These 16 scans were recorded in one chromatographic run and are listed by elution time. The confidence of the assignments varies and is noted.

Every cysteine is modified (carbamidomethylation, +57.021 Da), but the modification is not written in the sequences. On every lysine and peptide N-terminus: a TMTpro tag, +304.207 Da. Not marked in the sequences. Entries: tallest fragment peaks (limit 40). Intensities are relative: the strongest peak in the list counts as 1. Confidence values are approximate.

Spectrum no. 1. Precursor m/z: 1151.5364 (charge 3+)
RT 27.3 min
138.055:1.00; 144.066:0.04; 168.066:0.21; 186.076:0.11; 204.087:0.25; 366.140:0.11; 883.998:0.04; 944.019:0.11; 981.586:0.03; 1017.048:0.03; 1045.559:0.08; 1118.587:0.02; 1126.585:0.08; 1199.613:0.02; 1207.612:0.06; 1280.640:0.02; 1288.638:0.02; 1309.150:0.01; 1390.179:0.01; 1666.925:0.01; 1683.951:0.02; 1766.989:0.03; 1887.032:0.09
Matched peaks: -
Best hit: unassigned

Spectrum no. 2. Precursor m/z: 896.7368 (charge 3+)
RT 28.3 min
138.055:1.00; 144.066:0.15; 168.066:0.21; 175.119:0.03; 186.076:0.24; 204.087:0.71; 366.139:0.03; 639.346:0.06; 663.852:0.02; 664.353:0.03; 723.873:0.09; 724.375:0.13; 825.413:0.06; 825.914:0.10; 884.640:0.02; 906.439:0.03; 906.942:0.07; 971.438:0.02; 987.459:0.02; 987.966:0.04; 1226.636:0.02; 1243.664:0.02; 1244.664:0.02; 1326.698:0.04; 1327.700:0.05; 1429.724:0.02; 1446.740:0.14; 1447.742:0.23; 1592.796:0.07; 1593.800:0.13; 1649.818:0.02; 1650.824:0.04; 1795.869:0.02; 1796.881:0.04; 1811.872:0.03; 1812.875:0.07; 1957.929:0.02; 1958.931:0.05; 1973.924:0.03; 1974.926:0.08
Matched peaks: 175.12 y1 +R, 639.35 y5, 138.06 ox HexNAc fragment, 144.07 ox HexNAc fragment, 168.07 ox HexNAc-2H2O, 186.08 ox HexNAc-H2O, 204.09 ox HexNAc, 366.14 ox HexHexNAc, 723.87 Y1(2+), 825.41 Y2(2+), 906.44 Y3(2+), 987.46 Y4(2+), 1243.66 Y0, 1446.74 Y1, 1592.80 Y1+Fuc, 1649.82 Y2, 1795.87 Y2+Fuc, 1811.87 Y3, 1973.92 Y4, 724.38 Y1(2+)+i, 825.91 Y2(2+)+i, 987.97 Y4(2+)+i, 1244.66 Y0+i, 1447.74 Y1+i, 1650.82 Y2+i
Best hit: AN[+1444.5339]DTSYIR - fairly confident, 90%

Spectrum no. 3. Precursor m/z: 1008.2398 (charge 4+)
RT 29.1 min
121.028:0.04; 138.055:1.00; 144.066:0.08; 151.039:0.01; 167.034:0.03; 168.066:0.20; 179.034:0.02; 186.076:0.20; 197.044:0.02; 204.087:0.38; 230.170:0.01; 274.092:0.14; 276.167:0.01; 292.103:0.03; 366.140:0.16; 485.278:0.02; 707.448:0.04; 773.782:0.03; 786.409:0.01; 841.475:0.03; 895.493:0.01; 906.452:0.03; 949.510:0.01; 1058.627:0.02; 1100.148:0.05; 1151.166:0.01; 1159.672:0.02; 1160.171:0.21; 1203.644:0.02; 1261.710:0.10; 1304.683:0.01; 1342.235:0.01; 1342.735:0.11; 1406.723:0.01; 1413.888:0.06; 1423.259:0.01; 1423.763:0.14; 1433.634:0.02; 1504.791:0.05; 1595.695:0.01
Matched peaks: 276.17 y2 +TR, 1413.89 b4, 707.45 b4(2+), 138.06 ox HexNAc fragment, 144.07 ox HexNAc fragment, 168.07 ox HexNAc-2H2O, 186.08 ox HexNAc-H2O, 204.09 ox HexNAc, 274.09 ox NeuAc-H2O, 292.10 ox NeuAc, 366.14 ox HexHexNAc, 773.78 Y1(3+), 841.48 Y2(3+), 895.49 Y3(3+), 949.51 Y4(3+), 1058.63 Y0(2+), 1160.17 Y1(2+), 1261.71 Y2(2+), 1342.74 Y3(2+), 1423.76 Y4(2+), 1504.79 Y5(2+)
Best hit: KKEDALN[+1913.6770]ETR - fairly confident, 90%

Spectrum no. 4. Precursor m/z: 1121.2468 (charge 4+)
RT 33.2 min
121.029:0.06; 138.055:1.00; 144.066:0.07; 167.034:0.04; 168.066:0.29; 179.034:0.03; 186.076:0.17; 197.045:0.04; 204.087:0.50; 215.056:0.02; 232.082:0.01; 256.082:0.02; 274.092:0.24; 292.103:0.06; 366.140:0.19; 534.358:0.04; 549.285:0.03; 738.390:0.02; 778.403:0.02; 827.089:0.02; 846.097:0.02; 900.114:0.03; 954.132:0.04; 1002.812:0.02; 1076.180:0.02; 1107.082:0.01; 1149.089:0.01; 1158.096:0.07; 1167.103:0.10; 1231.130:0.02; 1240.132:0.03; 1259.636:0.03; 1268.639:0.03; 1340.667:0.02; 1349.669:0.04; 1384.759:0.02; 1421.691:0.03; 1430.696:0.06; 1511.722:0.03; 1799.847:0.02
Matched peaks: -
Best hit: unknown

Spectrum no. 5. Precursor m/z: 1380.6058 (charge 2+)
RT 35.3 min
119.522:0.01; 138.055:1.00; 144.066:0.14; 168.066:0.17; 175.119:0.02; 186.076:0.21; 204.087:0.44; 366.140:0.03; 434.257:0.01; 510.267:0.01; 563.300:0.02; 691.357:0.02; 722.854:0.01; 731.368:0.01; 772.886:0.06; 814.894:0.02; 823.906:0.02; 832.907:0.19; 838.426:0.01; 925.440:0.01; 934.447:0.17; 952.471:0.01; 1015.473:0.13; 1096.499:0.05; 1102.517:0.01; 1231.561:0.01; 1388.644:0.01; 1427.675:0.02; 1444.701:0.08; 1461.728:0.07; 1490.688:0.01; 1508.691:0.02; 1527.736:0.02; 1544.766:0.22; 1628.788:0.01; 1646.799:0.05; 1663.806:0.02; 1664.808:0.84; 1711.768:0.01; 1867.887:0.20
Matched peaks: 175.12 y1 +R, 510.27 y4 +STF, 434.26 b1 +E, 563.30 b2 +E, 691.36 b3 +Q, 838.43 b4 +F, 952.47 b5 +N, 138.06 ox HexNAc fragment, 144.07 ox HexNAc fragment, 168.07 ox HexNAc-2H2O, 186.08 ox HexNAc-H2O, 204.09 ox HexNAc, 366.14 ox HexHexNAc, 731.37 Y0(2+), 832.91 Y1(2+), 1015.47 Y3(2+), 1096.50 Y4(2+), 1461.73 Y0, 1664.81 Y1, 1867.89 Y2
Best hit: EEQFN[+1298.4760]STFR - fairly confident, 90%

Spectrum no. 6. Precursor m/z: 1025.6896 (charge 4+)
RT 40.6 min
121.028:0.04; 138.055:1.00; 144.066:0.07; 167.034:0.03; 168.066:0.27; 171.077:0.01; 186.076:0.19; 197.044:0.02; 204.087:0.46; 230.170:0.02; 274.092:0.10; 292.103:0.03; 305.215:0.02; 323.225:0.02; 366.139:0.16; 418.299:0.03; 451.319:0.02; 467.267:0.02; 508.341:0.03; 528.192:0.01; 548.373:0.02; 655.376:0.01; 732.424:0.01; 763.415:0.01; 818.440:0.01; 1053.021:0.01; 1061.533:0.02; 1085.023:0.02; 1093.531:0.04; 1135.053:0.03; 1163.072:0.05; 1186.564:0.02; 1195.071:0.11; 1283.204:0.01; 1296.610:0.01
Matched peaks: 451.32 y1 +K, 508.34 y2 +G, 655.38 y3 +M[+15.9949], 818.44 y4 +Y, 418.30 b1 +I, 763.42 b4 +SEE, 138.06 ox HexNAc fragment, 144.07 ox HexNAc fragment, 168.07 ox HexNAc-2H2O, 186.08 ox HexNAc-H2O, 204.09 ox HexNAc, 274.09 ox NeuAc-H2O, 292.10 ox NeuAc, 366.14 ox HexHexNAc, 528.19 ox Hex2HexNAc, 1093.53 Y0(2+), 1195.07 Y1(2+), 1296.61 Y2(2+), 305.22 intact tag
Best hit: ISEEN[+1913.6770]ETTCYM[+15.9949]GK - fairly confident, 90%

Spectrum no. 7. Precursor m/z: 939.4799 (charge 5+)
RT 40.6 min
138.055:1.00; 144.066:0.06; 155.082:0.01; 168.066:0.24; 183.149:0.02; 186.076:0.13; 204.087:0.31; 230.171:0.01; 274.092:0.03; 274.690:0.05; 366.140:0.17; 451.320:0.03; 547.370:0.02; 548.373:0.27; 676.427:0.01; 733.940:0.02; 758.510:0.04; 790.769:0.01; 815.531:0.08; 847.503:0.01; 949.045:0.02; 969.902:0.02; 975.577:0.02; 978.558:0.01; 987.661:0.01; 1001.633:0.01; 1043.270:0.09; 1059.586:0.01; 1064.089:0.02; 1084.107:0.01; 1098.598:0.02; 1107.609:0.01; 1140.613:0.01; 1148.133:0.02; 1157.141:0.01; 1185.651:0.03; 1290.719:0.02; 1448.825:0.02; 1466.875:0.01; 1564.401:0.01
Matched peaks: -
Best hit: unassigned

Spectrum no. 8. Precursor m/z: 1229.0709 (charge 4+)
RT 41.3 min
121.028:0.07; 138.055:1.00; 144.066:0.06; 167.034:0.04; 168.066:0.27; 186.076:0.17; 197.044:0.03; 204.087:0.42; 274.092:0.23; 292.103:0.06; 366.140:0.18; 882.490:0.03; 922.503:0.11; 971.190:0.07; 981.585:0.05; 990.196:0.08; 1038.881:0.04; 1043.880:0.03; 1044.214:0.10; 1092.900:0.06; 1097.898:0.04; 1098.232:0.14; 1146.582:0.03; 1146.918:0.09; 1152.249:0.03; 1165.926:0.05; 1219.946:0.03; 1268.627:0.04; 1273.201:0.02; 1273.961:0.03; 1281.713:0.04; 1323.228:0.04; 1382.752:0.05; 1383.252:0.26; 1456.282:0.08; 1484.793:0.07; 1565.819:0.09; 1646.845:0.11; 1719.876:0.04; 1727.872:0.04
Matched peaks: -
Best hit: no reliable match

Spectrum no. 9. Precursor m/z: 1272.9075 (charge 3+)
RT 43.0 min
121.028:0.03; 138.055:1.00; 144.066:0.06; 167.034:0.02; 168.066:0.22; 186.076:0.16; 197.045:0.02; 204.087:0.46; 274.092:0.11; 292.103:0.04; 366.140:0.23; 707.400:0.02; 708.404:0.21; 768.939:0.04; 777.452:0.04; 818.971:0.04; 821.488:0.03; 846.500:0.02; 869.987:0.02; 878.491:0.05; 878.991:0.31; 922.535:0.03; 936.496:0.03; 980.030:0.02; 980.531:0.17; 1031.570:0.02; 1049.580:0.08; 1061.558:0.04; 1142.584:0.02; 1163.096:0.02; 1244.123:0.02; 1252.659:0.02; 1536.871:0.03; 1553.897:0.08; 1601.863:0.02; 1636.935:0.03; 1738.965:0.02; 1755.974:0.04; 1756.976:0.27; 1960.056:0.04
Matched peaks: 708.40 y3 +PCK, 821.49 y4 +L, 922.54 y5 +T, 846.50 b6, 138.06 ox HexNAc fragment, 144.07 ox HexNAc fragment, 168.07 ox HexNAc-2H2O, 186.08 ox HexNAc-H2O, 204.09 ox HexNAc, 274.09 ox NeuAc-H2O, 292.10 ox NeuAc, 366.14 ox HexHexNAc, 777.45 Y0(2+), 878.99 Y1(2+), 980.53 Y2(2+), 1061.56 Y3(2+), 1142.58 Y4(2+), 1553.90 Y0, 1756.98 Y1, 1960.06 Y2
Best hit: GGN[+2262.8143]VTLPCK - fairly confident, 90%

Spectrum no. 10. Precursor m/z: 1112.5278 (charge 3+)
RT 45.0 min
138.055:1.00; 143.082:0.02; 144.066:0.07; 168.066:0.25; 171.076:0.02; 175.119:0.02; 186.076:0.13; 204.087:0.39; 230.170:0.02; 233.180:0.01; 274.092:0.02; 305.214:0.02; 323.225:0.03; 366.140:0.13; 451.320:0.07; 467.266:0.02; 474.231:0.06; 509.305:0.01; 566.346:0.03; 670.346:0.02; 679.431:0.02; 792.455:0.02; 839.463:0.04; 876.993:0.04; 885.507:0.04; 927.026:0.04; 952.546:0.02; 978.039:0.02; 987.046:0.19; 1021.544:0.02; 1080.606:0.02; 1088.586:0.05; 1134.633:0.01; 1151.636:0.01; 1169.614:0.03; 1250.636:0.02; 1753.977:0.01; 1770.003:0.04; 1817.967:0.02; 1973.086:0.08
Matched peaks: 451.32 y1 +K, 566.35 y2 +D, 679.43 y3 +I, 839.46 y4 +C, 952.55 y5 +I, 1080.61 y6 +Q, 1151.64 y7 +A, 138.06 ox HexNAc fragment, 144.07 ox HexNAc fragment, 168.07 ox HexNAc-2H2O, 186.08 ox HexNAc-H2O, 204.09 ox HexNAc, 366.14 ox HexHexNAc, 885.51 Y0(2+), 987.05 Y1(2+), 1088.59 Y2(2+), 1169.61 Y3(2+), 1250.64 Y4(2+), 1770.00 Y0, 1973.09 Y1, 305.21 intact tag
Best hit: NVTAQICIDK with an N-glycan of about 1566 Da, composition not settled - fairly confident, 90%

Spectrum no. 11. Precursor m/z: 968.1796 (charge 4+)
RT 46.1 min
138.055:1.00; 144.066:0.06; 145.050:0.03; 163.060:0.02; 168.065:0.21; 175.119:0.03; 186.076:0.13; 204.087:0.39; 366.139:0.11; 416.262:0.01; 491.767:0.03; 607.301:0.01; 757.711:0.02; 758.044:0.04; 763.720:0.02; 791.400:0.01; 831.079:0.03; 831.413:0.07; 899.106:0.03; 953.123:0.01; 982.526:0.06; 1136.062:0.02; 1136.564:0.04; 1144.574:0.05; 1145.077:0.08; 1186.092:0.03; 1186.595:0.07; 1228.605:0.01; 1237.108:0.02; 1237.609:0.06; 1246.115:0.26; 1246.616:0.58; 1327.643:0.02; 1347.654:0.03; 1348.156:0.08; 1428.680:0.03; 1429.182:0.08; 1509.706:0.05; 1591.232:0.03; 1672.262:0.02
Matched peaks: 175.12 y1 +R, 416.26 y3 +QI, 982.53 b6, 491.77 b6(2+), 607.30 b8(2+) +CA, 138.06 ox HexNAc fragment, 144.07 ox HexNAc fragment, 168.07 ox HexNAc-2H2O, 186.08 ox HexNAc-H2O, 204.09 ox HexNAc, 366.14 ox HexHexNAc, 831.08 Y1(3+), 1144.57 Y0(2+), 1246.12 Y1(2+), 1347.65 Y2(2+), 1428.68 Y3(2+), 1509.71 Y4(2+), 831.41 Y1(3+)+i, 1145.08 Y0(2+)+i, 1246.62 Y1(2+)+i, 1348.16 Y2(2+)+i, 1429.18 Y3(2+)+i
Best hit: RGTFTDCALAN[+1581.5551]MTEQIR - fairly confident, 90%

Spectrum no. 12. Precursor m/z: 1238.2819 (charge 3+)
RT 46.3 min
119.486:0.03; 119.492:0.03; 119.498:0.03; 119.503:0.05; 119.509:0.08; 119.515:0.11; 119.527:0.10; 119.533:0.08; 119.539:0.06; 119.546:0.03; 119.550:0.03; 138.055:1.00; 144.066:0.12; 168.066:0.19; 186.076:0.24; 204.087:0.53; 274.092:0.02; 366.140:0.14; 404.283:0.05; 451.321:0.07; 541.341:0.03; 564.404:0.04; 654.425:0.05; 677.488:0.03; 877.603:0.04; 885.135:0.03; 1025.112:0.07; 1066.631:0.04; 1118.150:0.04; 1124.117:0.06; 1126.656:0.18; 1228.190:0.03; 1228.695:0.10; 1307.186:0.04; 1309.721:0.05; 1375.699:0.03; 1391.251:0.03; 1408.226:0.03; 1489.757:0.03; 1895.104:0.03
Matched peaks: 451.32 y1 +K, 564.40 y2 +L, 677.49 y3 +L, 877.60 y5 +SI, 404.28 b1 +V, 541.34 b2 +H, 654.43 b3 +I, 138.06 ox HexNAc fragment, 144.07 ox HexNAc fragment, 168.07 ox HexNAc-2H2O, 186.08 ox HexNAc-H2O, 204.09 ox HexNAc, 366.14 ox HexHexNAc, 1025.11 Y0(2+), 1126.66 Y1(2+), 1228.19 Y2(2+)
Best hit: VHIN[+1663.6082]TTSDSILLK - fairly confident, 90%

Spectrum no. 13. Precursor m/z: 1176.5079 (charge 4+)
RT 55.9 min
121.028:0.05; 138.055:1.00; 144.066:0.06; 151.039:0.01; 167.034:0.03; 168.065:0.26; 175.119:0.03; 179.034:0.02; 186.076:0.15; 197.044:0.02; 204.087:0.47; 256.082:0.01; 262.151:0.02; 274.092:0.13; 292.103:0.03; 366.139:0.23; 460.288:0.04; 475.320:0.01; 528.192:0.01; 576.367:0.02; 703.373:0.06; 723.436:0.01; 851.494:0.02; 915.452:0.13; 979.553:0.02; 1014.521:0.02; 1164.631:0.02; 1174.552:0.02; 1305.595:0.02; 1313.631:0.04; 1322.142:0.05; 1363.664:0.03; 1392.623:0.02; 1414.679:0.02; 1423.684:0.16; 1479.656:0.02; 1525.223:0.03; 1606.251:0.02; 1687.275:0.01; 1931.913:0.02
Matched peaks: 175.12 y1 +R, 460.29 y4 +TAI, 703.37 y6 +QD, 915.45 y8 +PD, 1014.52 y9 +V, 1174.55 y10 +C, 1305.60 y11 +M, 1392.62 y12 +S, 1479.66 y13 +S, 475.32 b2 +GL, 576.37 b3 +T, 723.44 b4 +F, 851.49 b5 +Q, 979.55 b6 +Q, 1164.63 b8 +NA, 138.06 ox HexNAc fragment, 144.07 ox HexNAc fragment, 168.07 ox HexNAc-2H2O, 186.08 ox HexNAc-H2O, 204.09 ox HexNAc, 274.09 ox NeuAc-H2O, 292.10 ox NeuAc, 366.14 ox HexHexNAc, 528.19 ox Hex2HexNAc, 1322.14 Y0(2+), 1423.68 Y1(2+), 1525.22 Y2(2+), 1606.25 Y3(2+), 1687.28 Y4(2+)
Best hit: GLTFQQNASSMCVPDQDTAIR with an N-glycan of about 2060 Da, composition not settled - fairly confident, 90%

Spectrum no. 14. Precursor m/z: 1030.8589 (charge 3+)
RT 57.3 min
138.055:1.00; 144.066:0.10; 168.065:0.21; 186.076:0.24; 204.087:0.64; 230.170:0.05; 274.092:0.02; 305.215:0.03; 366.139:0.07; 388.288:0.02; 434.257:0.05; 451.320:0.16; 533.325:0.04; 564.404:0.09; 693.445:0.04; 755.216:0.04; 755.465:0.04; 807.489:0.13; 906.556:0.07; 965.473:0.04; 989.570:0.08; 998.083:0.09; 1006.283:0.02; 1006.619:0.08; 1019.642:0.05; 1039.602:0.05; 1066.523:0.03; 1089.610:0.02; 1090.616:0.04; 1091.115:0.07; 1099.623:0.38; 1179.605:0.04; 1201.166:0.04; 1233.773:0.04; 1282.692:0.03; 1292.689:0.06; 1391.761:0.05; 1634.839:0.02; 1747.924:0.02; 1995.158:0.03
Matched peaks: 451.32 y1 +K, 564.40 y2 +L, 693.45 y3 +E, 807.49 y4 +N, 906.56 y5 +V, 1019.64 y6 +L, 1233.77 y8 +TL, 434.26 b1 +E, 533.33 b2 +V, 1089.61 b7, 138.06 ox HexNAc fragment, 144.07 ox HexNAc fragment, 168.07 ox HexNAc-2H2O, 186.08 ox HexNAc-H2O, 204.09 ox HexNAc, 366.14 ox HexHexNAc, 998.08 Y0(2+), 1099.62 Y1(2+), 1201.17 Y2(2+), 1995.16 Y0, 305.22 intact tag
Best hit: EVNDTLLVNELK with an N-glycan of about 1095 Da, composition not settled - fairly confident, 90%

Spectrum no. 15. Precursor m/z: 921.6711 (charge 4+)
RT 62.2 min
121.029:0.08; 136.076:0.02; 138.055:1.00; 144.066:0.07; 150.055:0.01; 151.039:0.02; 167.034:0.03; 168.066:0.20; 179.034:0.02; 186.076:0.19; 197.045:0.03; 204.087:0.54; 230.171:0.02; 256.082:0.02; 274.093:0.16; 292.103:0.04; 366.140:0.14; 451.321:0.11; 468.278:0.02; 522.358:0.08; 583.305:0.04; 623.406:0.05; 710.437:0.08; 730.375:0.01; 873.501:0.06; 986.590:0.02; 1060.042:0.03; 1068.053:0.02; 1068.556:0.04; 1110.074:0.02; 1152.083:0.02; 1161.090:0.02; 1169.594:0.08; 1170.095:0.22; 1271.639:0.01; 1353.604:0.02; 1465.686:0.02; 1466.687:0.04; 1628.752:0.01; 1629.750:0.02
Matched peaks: 451.32 y1 +K, 522.36 y2 +A, 623.41 y3 +T, 710.44 y4 +S, 873.50 y5 +Y, 986.59 y6 +L, 468.28 b1 +Y, 583.31 b2 +D, 730.38 b3 +F, 138.06 ox HexNAc fragment, 144.07 ox HexNAc fragment, 168.07 ox HexNAc-2H2O, 186.08 ox HexNAc-H2O, 204.09 ox HexNAc, 274.09 ox NeuAc-H2O, 292.10 ox NeuAc, 366.14 ox HexHexNAc, 1068.05 Y0(2+), 1169.59 Y1(2+), 136.08 imm Y
Best hit: YDFN[+1548.5448]SSMLYSTAK - fairly confident, 90%

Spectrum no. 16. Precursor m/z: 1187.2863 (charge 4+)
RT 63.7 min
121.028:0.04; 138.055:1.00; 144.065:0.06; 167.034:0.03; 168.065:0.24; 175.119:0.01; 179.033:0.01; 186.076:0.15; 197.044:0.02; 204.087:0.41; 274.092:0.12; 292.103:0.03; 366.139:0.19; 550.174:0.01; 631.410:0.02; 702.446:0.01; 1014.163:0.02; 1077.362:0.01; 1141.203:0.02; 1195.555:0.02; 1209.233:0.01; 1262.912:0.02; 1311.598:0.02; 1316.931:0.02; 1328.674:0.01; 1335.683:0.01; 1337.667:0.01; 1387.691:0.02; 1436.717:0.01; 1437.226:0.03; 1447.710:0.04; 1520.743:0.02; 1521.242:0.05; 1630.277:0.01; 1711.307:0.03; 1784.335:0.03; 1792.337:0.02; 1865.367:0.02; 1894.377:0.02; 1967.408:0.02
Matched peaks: -
Best hit: unknown

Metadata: Sample from Homo sapiens. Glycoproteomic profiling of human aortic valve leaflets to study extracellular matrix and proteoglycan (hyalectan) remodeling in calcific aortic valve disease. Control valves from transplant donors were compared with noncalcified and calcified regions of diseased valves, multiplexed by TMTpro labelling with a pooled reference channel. The sample: material: aortic valve leaflet; extract: guanidine HCl extract, glycopeptide enriched (HILIC-Z); multiplexed groups: control valve, noncalcified and calcified regions of diseased valve, pooled reference. Digestion: trypsin. Run on Orbitrap Ascend, fragmented with HCD.